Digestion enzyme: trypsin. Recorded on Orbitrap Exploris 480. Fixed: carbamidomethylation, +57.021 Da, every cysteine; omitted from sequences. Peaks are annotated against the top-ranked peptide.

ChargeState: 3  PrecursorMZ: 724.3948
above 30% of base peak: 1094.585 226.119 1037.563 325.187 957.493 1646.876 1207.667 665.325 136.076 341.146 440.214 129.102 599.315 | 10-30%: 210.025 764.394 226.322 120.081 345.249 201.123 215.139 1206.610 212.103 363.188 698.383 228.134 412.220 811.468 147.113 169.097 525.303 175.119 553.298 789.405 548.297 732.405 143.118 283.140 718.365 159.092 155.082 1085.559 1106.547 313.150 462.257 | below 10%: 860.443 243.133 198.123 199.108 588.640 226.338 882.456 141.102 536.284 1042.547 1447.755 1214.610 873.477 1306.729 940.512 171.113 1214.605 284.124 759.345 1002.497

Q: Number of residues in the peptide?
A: Length: 20 residues.

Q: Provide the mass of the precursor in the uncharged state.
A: From (m/z − 1.00728) × 3 we get 2170.163 Da.

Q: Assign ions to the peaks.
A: 147.11 (y1 +K) | 363.19 (y3 +SE) | 462.26 (y4 +V) | 599.32 (y5 +H) | 698.38 (y6 +V) | 811.47 (y7 +L) | 940.51 (y8 +E) | 1037.56 (y9 +P) | 1094.59 (y10 +G) | 1207.67 (y11 +L) | 1306.73 (y12 +V) | 1646.88 (y15 +PNE) | 873.48 (y16^2 +V) | 201.12 (b2 +IS) | 525.30 (b5 +PQV) | 129.10 (y1-H2O) | 284.12 (GPE internal) | 313.15 (SPQ internal) | 325.19 (PQV internal) | 341.15 (PNE internal) | 412.22 (SPQV internal) | 440.21 (VPNE internal) | 536.28 (PQVPN internal) | 553.30 (PNEVL internal) | 665.33 (PQVPNE internal)

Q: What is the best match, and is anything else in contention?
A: ISPQVPNEVLGPELVHVSEK (almost certain, 99%)